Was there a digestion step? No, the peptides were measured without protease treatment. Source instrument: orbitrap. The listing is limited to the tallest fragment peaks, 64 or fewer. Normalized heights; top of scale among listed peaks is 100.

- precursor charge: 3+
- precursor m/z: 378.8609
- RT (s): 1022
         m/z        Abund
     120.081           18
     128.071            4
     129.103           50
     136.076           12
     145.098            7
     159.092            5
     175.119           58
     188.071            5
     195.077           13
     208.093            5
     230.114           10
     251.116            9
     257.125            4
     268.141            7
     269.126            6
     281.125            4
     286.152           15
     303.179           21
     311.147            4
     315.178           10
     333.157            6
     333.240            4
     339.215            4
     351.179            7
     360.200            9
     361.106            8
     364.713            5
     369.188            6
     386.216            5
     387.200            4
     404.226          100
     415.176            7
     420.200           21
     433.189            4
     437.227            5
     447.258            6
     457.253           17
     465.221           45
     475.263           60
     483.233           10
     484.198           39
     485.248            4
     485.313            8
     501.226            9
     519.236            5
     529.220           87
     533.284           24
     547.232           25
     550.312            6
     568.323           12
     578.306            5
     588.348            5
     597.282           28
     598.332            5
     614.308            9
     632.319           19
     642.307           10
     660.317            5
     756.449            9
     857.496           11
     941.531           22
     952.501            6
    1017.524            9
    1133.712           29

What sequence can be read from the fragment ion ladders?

Precursor (3+) at m/z 378.8609: neutral mass 1133.561 Da.

The y series is read from the C-terminus and starts from water plus a proton (19.018):
y1 175.119: +156.101 = R
y2 303.179: +128.060 = Q
y3 404.226: +101.047 = T
y4 475.263: +71.037 = A
y5 588.348: +113.085 = L/I
Delta (MH+ - last y): 546.22 = residues not identified by this step

b series from the N-terminal end, starting value H+ (1.007):
b ion 433.189: +432.182 = residues not identified by this step
b ion 547.232: +114.043 = N
b ion 660.317: +113.085 = L/I

The steps fix [432.182 Da]NLATQR, where a mass stands for residues that they leave open. L = Leu or Ile.

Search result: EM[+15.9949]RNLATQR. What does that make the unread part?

- EM[+15.9949]R: calculated 432.179, observed 432.182
Its calculated mass is 1133.561 Da, and the precursor gives 1133.561.

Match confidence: very high, 98%
Peak labels: 175.119 -> y1; 208.093 -> b3-H2O²⁺; 230.114 -> TQ internal; 286.152 -> y2-NH3; 303.179 -> y2; 369.188 -> b3-CH4SO; 386.216 -> y3-H2O; 387.200 -> y3-NH3; 404.226 -> y3; 415.176 -> b3-H2O; 433.189 -> b3; 457.253 -> y4-H2O; 475.263 -> y4; 483.233 -> b4-CH4SO; 519.236 -> a4; 529.220 -> b4-H2O; 547.232 -> b4; 588.348 -> y5; 632.319 -> a5; 642.307 -> b5-H2O; 660.317 -> b5; 941.531 -> y8-CH4SO